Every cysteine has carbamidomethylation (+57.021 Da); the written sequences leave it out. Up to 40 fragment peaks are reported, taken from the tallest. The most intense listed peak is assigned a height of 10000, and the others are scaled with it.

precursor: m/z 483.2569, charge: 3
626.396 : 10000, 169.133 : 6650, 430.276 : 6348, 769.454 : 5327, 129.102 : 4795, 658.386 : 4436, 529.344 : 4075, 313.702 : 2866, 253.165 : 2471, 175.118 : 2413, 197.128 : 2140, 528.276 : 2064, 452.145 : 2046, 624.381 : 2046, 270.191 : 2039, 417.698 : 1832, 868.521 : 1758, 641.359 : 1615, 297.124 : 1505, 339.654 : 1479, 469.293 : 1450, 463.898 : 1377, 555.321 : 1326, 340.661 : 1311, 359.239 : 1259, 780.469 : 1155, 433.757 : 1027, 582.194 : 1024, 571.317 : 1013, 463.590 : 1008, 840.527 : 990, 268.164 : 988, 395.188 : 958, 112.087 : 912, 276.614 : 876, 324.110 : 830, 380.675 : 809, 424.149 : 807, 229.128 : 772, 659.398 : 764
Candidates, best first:
1. LREELKPVALAR plus an iron(III) ion in place of three protons (+52.911 Da), site not determined (strong)
Protein match: Lipoamide acyltransferase component of branched-chain alpha-keto acid dehydrogenase complex, mitochondrial (Dbt, P53395) | Location: 290-301 | Precursor neutral mass: 1446.749 Da
What each peak is: 112.087 -> Imm-R-NH3, 175.118 -> y1, 229.128 -> y2-NH3, 253.165 -> b2-NH3, 268.164 -> internal PVA, 270.191 -> b2, 313.702 -> y6^2, 359.239 -> y3, 424.149 -> a3, 430.276 -> y4, 452.145 -> b3, 529.344 -> y5, 626.396 -> y6

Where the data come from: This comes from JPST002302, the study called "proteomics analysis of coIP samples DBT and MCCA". The origin of the sample is Mus musculus. Sample details: genotype: wild type; treatment: anti-DBT antibody pull-down. The protease here was trypsin. Instrument: Q Exactive; fragmentation: HCD.